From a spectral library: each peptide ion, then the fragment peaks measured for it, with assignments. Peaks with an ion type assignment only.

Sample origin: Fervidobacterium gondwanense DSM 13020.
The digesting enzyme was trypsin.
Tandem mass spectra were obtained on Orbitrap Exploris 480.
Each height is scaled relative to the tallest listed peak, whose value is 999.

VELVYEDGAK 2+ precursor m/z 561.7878
129.102	223	y1-H2O
136.076	621	imm Y
147.113	91	y1
185.165	160	internal LV-CO
201.123	819	a2
213.160	60	internal LV
229.118	999	b2
265.119	67	internal YE-CO
275.172	243	y3
293.112	103	internal YE
342.203	236	b3
390.197	157	y4
519.243	112	y5
682.305	676	y6
781.368	380	y7
894.452	609	y8
1023.503	141	y9
P(correct): 99%

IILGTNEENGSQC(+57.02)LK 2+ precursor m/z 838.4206
129.102	77	y1-H2O
147.112	118	y1
199.180	999	a2
227.175	687	b2
420.227	167	y3
531.266	65	y4-NH3
548.288	91	y4
635.311	76	y5
692.339	229	y6
716.814	61	y13-NH3^2
806.381	235	y7
918.412	66	y8-NH3
935.429	242	y8
1064.456	180	y9
1178.513	228	y10
1279.572	130	y11
1318.571	113	y12-H2O
1336.581	464	y12
1431.649	70	y13-H2O
1432.640	98	y13-NH3
1449.656	254	y13
P(correct): 99%